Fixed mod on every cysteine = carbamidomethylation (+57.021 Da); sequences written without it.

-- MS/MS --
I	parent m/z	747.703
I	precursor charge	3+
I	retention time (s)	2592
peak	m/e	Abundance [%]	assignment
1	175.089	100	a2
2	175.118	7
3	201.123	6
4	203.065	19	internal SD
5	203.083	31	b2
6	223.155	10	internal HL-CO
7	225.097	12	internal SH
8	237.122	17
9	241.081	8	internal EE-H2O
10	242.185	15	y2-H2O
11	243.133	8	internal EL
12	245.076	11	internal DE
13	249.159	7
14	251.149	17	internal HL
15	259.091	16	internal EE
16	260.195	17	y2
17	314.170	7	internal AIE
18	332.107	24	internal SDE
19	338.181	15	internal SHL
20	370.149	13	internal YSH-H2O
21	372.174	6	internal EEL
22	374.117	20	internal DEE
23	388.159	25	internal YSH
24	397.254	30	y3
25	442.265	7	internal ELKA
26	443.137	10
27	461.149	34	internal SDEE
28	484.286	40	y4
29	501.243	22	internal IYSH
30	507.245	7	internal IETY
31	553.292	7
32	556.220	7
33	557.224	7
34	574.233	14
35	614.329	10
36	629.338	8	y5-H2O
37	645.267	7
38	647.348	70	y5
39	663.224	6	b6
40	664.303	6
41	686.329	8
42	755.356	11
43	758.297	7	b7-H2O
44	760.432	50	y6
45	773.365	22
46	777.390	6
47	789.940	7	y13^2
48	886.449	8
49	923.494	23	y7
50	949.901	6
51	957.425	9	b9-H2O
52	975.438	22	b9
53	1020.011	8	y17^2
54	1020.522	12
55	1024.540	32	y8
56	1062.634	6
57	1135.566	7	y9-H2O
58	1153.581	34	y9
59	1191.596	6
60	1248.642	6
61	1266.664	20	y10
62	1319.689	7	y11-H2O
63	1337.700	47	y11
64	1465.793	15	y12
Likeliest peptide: AMSDEELKAIETYIYSHLK - almost certain
Mods: none; Chemical formula: C100H157N23O33S; Bonds covered: 13 of 18; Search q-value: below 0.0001; Neutral mass: 2240.087 Da

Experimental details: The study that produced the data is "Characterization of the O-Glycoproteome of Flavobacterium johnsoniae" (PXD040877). The sample under study is from Flavobacterium johnsoniae UW101. Conditions of this sample: strain: UW101; material: soluble fraction; extract: SDS-PAGE gel bands, trypsin digest. Enzyme used for proteolysis: trypsin. Spectra from Orbitrap Fusion Lumos.